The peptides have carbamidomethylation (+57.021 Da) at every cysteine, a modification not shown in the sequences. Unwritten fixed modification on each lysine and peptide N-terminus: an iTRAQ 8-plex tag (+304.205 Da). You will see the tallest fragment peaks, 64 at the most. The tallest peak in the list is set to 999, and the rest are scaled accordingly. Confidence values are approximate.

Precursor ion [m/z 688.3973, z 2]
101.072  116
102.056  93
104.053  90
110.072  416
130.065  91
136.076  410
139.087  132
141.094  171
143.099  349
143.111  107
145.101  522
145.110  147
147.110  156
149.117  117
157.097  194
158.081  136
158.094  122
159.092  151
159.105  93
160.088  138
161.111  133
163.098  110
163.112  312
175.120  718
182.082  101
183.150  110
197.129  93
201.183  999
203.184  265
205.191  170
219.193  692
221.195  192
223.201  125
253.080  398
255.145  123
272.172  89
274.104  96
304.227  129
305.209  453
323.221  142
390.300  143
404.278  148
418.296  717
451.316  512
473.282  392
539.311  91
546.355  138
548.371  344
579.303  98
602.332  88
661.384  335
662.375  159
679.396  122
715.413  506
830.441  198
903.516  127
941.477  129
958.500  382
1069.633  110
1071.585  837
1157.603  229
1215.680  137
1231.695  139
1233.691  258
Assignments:
m/z 175.120: y1 +R
m/z 473.282: y4 +GQL
m/z 602.332: y5 +E
m/z 715.413: y6 +L
m/z 830.441: y7 +D
m/z 958.500: y8 +Q
m/z 418.296: b1 +L
m/z 546.355: b2 +Q
m/z 661.384: b3 +D
m/z 903.516: b5 +LE
m/z 158.094: y1-NH3
m/z 941.477: y8-NH3
m/z 390.300: a1
m/z 679.396: parent-H2O(2+)
m/z 101.072: immonium Q
m/z 102.056: immonium E
Possible peptides: {"LQDLEGQLR": "99%"}
PTMs: only the fixed ones
Formula: C52[13C]7H102N17[15N]O19
Explained intensity: 28%
Bonds covered: 6 of 8
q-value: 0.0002
Protein match: Putative rho-associated protein kinase 2 isoform X1 (C7M84_013046, A0A423SXJ6)
Protein positions: 158-166
Taxon: Penaeus vannamei
Neutral mass: 1374.780 Da
Stretches of unproven order: G6-L8

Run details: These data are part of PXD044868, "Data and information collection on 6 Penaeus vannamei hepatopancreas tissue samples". Sample organism: Penaeus vannamei. The sample: material: hepatopancreas; treatment: white spot syndrome virus infection; time: 12 h post infection. Proteins were digested with trypsin. For these measurements the instrument was Q Exactive HF.